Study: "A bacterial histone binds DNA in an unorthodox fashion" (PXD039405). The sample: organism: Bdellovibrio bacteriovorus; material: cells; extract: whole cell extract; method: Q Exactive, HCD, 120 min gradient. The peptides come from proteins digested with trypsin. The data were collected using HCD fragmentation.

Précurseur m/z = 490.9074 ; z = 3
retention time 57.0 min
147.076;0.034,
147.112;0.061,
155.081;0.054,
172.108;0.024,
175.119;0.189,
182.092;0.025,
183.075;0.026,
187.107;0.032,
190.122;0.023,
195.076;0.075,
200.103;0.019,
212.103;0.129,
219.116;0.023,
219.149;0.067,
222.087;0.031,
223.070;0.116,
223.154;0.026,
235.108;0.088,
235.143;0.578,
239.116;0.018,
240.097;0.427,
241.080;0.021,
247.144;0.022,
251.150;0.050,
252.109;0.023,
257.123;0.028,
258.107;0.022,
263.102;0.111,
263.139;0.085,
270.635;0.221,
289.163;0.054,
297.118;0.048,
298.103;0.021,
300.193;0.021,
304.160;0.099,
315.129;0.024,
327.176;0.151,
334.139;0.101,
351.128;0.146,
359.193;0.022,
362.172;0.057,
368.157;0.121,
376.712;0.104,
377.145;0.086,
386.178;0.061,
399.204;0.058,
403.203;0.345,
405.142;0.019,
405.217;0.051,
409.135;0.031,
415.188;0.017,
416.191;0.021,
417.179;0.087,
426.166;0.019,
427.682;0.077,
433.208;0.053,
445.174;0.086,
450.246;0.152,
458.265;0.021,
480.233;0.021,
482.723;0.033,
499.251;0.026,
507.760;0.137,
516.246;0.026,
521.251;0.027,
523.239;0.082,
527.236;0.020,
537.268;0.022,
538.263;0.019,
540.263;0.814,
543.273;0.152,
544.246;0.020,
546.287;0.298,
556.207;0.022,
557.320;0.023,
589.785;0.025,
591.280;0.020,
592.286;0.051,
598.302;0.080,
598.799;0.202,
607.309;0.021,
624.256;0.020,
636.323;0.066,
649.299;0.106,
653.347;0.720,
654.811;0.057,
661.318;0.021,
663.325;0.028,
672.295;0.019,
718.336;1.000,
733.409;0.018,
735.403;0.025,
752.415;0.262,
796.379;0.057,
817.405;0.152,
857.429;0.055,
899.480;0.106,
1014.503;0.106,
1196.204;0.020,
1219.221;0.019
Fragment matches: 172.108: internal QA-CO; 175.119: y1; 200.103: internal QA; 219.149: internal FV-CO; 223.154: internal LH-CO; 235.108: internal DF-CO; 240.097: b2-H2O; 241.080: b2-NH3; 247.144: internal FV; 251.150: internal LH; 252.109: internal HN; 257.123: internal QQ; 258.107: b2; 263.102: internal DF; 270.635: y4++; 289.163: y2; 315.129: internal QAD; 327.176: y5++; 334.139: internal ADF; 362.172: internal DFV; 368.157: b3-H2O; 376.712: y6++; 386.178: y3-NH3; 403.203: y3; 433.208: internal ADFV; 450.246: y7++; 499.251: y8-NH3++; 507.760: y8++; 523.239: y4-NH3; 540.263: y4; 543.273: y9++; 598.302: y10-H2O++; 598.799: y10-NH3++; 607.309: y10++; 636.323: y5-NH3; 653.347: y5; 752.415: y6; 899.480: y7; 1014.503: y8
Candidate peptides:
#1 EQQADFVLHNNR: confident, 99%
Calculated monoisotopic mass: 1469.7011 Da
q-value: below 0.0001
Protein: Dephospho-CoA kinase (coaE, Q6MIK8)
Position in protein: 167-178
Protein's organism: Bdellovibrio bacteriovorus
Residues whose order the peaks leave open: E1-Q2